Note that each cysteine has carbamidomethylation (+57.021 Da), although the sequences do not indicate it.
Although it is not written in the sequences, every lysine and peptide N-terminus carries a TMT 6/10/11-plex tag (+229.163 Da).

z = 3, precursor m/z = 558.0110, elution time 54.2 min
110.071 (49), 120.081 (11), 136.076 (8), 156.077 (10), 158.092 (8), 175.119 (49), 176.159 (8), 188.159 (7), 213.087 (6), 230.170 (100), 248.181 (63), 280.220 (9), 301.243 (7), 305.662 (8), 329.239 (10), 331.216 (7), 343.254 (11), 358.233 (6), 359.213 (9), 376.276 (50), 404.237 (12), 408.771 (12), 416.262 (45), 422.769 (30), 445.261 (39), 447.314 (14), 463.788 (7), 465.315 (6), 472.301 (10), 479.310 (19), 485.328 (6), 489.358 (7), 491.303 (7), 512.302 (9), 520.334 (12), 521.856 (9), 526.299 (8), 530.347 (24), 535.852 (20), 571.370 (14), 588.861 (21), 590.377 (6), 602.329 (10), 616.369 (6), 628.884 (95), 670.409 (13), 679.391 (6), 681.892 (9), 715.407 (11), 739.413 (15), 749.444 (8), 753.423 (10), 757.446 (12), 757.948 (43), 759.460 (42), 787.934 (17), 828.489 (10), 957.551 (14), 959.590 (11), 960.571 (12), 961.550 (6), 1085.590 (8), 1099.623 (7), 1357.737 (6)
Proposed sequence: KQELLADIQR
Reliability: near certain, 99%
Runners-up: -
Mods: only the fixed ones
Formula: C68[13C]8H132N18[15N]2O21
Calculated mass: 1671.0085 Da
Explained intensity: 37%
Backbone bonds with an ion: 7 of 9
Precursor neutral mass: 1671.011 Da
Fragment matches: y1 175.119, y3 416.262, y5 602.329, y6 715.407, y7 828.489, y9 1085.590, b3++ 422.769, b4++ 479.310, b5++ 535.852, b6++ 571.370, b7++ 628.884, y1-NH3 158.092, tag ion 230.170

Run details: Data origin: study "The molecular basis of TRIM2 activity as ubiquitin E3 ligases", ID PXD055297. The study covers Homo sapiens and Mus musculus. Experimental condition: method: TMT isobaric labelling, high pH reversed-phase fractionation, nanoLC-MS/MS DDA; fraction: fraction 3. Protease used: trypsin. Fragmented using HCD.